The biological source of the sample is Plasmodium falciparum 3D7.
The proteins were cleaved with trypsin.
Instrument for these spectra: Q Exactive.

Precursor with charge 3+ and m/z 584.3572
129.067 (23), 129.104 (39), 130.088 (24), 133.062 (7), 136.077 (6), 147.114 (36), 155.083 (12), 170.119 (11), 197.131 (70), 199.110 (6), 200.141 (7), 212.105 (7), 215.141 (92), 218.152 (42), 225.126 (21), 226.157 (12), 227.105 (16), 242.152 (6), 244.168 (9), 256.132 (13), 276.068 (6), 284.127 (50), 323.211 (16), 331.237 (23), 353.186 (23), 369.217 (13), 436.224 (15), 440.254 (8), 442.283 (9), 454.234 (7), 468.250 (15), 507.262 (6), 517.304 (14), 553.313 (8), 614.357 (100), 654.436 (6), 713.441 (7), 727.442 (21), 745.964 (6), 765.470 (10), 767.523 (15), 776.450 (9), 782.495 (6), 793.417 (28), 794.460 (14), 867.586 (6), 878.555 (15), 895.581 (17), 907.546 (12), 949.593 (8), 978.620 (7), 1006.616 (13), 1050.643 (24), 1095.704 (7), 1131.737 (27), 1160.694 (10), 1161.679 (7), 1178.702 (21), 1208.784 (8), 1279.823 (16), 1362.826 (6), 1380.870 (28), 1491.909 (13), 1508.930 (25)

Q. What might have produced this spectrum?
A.
  EIQTAIRLVLPGELAK - very likely, 90%

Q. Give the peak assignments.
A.
m/z 147.114: y1
m/z 218.152: y2
m/z 331.237: y3
m/z 517.304: y5
m/z 614.357: y6
m/z 727.442: y7
m/z 1095.704: y10
m/z 1208.784: y11
m/z 1279.823: y12
m/z 1380.870: y13
m/z 1508.930: y14
m/z 129.104: y1-H2O
m/z 130.088: y1-NH3
m/z 200.141: y2-H2O
m/z 1491.909: y14-NH3
m/z 745.964: y14-H2O²⁺
m/z 225.126: b2-H2O
m/z 353.186: b3-H2O
m/z 454.234: b4-H2O
m/z 794.460: b7-H2O
m/z 907.546: b8-H2O
m/z 1006.616: b9-H2O
m/z 215.141: a2
m/z 155.083: int. PG
m/z 242.152: int. IQ
m/z 284.127: int. PGE
m/z 442.283: int. TAIR
m/z 468.250: int. PGELA

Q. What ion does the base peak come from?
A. The ion y6 gives the peak at m/z 614.357; it corresponds to the last 6 residues (PGELAK), charge 1+.

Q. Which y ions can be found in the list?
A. y1, y2, y3, y5, y6, y7, y10, y11, y12, y13 and y14.

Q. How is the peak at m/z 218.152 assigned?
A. What appears at m/z 218.152 is y2, namely the last 2 residues (AK), charge 1+.